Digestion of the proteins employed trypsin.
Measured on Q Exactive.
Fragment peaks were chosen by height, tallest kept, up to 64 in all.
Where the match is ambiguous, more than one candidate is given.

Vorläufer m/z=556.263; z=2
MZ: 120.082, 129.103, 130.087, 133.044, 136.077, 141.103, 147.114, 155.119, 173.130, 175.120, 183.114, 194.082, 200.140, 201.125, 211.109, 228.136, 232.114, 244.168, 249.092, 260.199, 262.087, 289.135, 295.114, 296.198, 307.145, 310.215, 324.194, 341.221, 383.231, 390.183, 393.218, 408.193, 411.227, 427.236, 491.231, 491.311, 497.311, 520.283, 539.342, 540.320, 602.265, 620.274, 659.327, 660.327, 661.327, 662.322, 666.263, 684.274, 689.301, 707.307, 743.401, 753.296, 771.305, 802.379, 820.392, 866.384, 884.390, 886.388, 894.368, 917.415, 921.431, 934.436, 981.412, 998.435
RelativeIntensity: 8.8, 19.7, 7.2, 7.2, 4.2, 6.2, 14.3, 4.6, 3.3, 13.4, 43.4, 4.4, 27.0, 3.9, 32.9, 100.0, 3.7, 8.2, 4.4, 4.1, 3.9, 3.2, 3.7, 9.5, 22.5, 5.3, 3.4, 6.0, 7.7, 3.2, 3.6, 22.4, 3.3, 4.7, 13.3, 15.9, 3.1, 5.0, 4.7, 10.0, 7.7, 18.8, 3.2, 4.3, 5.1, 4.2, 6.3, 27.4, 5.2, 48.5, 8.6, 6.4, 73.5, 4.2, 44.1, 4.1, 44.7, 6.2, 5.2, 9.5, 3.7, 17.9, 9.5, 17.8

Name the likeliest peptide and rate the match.
LNLSEM[Oxidation]TC[Carbamidomethyl]K (confidence 0.99)

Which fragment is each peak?
ion	m/z
y1-18	129.103
y1-17	130.087
imm. C(cam)	133.044
y1	147.114
int. LS-28	173.130
int. LS-18	183.114
a2	200.140
int. LS	201.125
b2-17	211.109
b2	228.136
int. M[Oxidation]T	249.092
int. TC[Carbamidomethyl]	262.087
y2-18	289.135
y2	307.145
b3-17	324.194
b3	341.221
y3-18	390.183
y3	408.193
b4-17	411.227
y4-64	491.231
y5-64	620.274
y5-18	666.263
y5	684.274
y6-64	707.307
y6-18	753.296
y6	771.305
y7-64	820.392
y7-18	866.384
y7	884.390
y8-64	934.436
y8-17	981.412
y8	998.435